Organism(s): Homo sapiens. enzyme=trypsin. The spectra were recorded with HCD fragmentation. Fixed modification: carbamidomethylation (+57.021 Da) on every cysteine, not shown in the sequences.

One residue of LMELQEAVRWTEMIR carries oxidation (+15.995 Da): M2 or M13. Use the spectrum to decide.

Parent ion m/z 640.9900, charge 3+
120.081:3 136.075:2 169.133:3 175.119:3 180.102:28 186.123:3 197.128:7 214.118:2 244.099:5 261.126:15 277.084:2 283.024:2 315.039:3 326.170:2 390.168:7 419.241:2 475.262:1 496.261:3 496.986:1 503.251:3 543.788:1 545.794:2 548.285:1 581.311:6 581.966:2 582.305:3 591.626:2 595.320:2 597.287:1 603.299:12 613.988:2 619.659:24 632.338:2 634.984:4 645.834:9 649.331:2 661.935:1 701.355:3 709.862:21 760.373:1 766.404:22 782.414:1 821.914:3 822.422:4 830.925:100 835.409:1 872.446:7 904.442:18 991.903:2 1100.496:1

Result: site M2, LM[Oxidation]ELQEAVRWTEMIR. The site that agrees with y11++ at 709.862, y12++ at 766.404 and y13++ at 830.925 is M2 and not M13.

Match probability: 0.99
Assigned peaks: 830.925: y13++, 619.659: precursor-CH4SO+++, 766.404: y12++, 709.862: y11++, 904.442: y14++, 261.126: b2+, 603.299: y14+++, 645.834: y10++, 390.168: b3+, 872.446: y14-CH4SO++, 197.128: b2-CH4SO+, 581.311: y9++, 634.984: precursor-H2O+++, 822.422: y13-H2O++ 13C, 821.914: y13-H2O++, 496.261: y7++, 701.355: y11-NH3++, 175.119: y1+, 503.251: b4+, 545.794: y8++, 326.170: b3-CH4SO+, 649.331: y5+, 277.084: internal M[Oxidation]E, 419.241: y3+, 835.409: y6+, 548.285: y4+, 543.788: b9++